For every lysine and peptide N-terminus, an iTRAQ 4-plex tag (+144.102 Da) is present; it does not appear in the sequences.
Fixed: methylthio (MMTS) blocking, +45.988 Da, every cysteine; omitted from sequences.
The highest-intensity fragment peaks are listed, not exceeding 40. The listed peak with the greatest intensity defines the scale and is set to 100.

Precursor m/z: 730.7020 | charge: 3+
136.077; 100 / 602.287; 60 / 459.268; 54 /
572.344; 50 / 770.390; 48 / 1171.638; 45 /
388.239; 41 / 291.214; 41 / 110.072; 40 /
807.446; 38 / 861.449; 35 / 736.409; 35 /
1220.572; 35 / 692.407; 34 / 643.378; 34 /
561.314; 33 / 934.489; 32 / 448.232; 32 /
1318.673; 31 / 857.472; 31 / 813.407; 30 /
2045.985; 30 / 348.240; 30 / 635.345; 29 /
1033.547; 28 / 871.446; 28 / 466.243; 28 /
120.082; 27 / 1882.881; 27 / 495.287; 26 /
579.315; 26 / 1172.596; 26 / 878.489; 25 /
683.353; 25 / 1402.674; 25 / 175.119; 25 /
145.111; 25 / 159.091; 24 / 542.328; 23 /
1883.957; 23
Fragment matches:
- 175.119: y1 +R
- 861.449: y8
- 1220.572: y11 +DED
- 388.239: b3 +TAA
- 459.268: b4 +A
- 572.344: b5 +L
- 643.378: b6 +A
- 857.472: b8 +VD
Call: TAAALAVDLDEDNALSGMLR
Estimated confidence: probable, 90%
Could also be: -
Share of listed intensity explained: 22% | Backbone bonds with an ion: 8 of 19 | Protein match: Phosphohistidine phosphatase SixA (sixA, A0A2W1KL93) | Location: 127-146 | Species: Acidithiobacillus ferrooxidans | Neutral mass: 2189.084 Da | Residues the ladder does not order: T1-A3, V7-D8, D10-D12, N13-L19

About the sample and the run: The specimen is from Acidithiobacillus ferrooxidans ATCC 53993. The proteins underwent trypsin digestion. The experiment used TripleTOF 5600 as its mass spectrometer.